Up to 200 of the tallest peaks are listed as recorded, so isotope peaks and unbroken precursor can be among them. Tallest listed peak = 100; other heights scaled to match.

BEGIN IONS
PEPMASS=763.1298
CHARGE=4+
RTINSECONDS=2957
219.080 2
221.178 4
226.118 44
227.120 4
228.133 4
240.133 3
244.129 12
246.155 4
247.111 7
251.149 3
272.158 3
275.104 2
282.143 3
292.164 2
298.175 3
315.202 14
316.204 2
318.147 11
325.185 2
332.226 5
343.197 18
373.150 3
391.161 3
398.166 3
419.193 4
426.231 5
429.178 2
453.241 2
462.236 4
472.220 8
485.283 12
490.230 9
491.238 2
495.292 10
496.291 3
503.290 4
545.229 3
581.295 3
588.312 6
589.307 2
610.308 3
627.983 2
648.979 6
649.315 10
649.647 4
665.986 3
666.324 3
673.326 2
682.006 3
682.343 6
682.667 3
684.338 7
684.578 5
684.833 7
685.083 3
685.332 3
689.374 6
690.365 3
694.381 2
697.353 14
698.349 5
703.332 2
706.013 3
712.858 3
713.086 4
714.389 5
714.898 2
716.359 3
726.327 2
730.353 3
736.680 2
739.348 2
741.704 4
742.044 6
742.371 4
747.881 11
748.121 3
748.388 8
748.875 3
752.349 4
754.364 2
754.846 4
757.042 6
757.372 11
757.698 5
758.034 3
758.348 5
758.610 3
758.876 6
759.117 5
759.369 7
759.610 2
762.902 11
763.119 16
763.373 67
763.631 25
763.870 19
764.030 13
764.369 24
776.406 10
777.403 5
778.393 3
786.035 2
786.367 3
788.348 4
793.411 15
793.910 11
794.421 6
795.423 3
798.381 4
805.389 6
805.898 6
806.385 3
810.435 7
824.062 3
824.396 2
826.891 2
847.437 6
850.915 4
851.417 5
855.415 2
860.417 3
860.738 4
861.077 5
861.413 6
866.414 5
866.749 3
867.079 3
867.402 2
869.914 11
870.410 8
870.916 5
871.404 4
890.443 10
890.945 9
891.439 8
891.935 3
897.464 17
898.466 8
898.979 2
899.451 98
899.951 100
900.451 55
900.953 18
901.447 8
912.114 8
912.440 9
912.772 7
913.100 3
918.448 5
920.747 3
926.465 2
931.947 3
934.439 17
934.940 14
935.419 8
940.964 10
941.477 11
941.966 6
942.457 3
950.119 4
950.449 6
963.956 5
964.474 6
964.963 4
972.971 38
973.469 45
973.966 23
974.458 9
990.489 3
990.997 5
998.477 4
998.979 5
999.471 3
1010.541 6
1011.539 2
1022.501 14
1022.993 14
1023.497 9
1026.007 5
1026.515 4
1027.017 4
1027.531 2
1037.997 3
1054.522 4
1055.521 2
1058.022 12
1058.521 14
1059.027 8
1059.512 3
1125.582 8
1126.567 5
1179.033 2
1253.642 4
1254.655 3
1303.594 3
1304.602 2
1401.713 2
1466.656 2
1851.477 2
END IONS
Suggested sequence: TTIHQLTMQKEEDTSGYRAQIDNLTR [fairly confident]
Elemental formula: C127H209N39O46S; Matched intensity: 15%; Backbone bonds with an ion: 13 of 25; From protein: Desmoplakin (DSP, P15924); Residues: 1375-1400; Species: Homo sapiens; Measured neutral mass: 3048.490 Da; Order not fixed by the main ion series: T1-I3, S15-D22, N23-R26
Identified fragments: 503.290 -> y_4, 697.353 -> y_12 2+, 747.881 -> y_13 2+, 805.389 -> y_14 2+, 869.914 -> y_15 2+, 934.439 -> y_16 2+, 998.477 -> y_17 2+, 665.986 -> y_17 3+, 752.349 -> y_19 3+, 786.035 -> y_20 3+, 866.414 -> y_22 3+, 912.114 -> y_23 3+, 453.241 -> b_4, 581.295 -> b_5, 694.381 -> b_6, 926.465 -> b_8, 1054.522 -> b_9, 485.283 -> y_4-H2O, 298.175 -> b_3-H2O, 282.143 -> b_5-H2O 2+, 778.393 -> b_7-NH3, 898.466 -> a_8, 758.610 -> p-H2O 4+, 758.876 -> p-NH3 4+, 763.119 -> p 4+, 666.324 -> y_17 3+ isotope, 748.388 -> y_13 2+ isotope, 786.367 -> y_20 3+ isotope, 805.898 -> y_14 2+ isotope, 866.749 -> y_22 3+ isotope, 867.079 -> y_22 3+ 2nd isotope, 870.410 -> y_15 2+ isotope, 870.916 -> y_15 2+ 2nd isotope, 912.440 -> y_23 3+ isotope, 912.772 -> y_23 3+ 2nd isotope, 913.100 -> y_23 3+ 3rd isotope, 934.940 -> y_16 2+ isotope, 998.979 -> y_17 2+ isotope, 1055.521 -> b_9 isotope
Another precursor seems to contribute: ATAVM(ox)PDGQFKDISLSDYKGK, charge 3, m/z 763.05; its peaks: 332.226 -> y_3, 490.230 -> b_5, 610.308 -> y_5, 1010.541 -> y_9

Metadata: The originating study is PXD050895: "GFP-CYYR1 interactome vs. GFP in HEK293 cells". Species: Homo sapiens. Experimental condition: strain: HEK293; material: cell lysate; extract: GFP-Trap affinity pull-down. The digesting enzyme was trypsin. Measured on Q Exactive HF-X (HCD).